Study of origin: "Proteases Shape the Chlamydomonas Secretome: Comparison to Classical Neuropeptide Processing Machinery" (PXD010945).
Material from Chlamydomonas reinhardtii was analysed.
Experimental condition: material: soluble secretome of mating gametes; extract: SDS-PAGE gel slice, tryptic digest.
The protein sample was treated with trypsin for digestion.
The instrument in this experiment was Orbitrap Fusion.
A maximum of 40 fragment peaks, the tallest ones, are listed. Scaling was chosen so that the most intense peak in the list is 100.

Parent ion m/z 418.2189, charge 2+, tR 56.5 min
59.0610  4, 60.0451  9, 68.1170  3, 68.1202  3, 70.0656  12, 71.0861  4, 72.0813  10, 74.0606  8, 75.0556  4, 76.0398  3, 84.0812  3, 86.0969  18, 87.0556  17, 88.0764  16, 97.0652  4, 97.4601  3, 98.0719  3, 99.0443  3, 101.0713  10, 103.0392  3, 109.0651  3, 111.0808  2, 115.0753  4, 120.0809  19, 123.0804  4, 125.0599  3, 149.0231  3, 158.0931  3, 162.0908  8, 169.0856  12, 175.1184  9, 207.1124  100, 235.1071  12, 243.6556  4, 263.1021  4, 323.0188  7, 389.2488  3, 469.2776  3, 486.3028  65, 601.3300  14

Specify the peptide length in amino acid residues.
Peptide length = 7 residues.

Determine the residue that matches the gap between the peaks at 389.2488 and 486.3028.
The spacing comes out at 97.0540. That corresponds to proline (P), residue mass 97.0528.

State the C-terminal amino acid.
Residue: arginine (R).

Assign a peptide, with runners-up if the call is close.
SFDPTLR
Posterior probability: 0.95

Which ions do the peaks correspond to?
60.0451 a1
70.0656 imm(P)
74.0606 imm(T)
86.0969 imm(L/I)
120.0809 imm(F)
158.0931 y1-NH3
175.1184 y1
207.1124 a2
235.1071 b2
243.6556 y4 2+
263.1021 internal FD
389.2488 y3
469.2776 y4-NH3
486.3028 y4
601.3300 y5

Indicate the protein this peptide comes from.
SPARK domain-containing protein (CHLRE_14g618550v5, A0A2K3CXS2), residues 168 to 174.

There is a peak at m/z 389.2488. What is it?
m/z 389.2488, ion y3, the last 3 residues (TLR), charge 1+.

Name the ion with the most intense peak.
Ion: a2. m/z: 207.1124. Corresponds to the first 2 residues (SF), charge 1+, minus CO.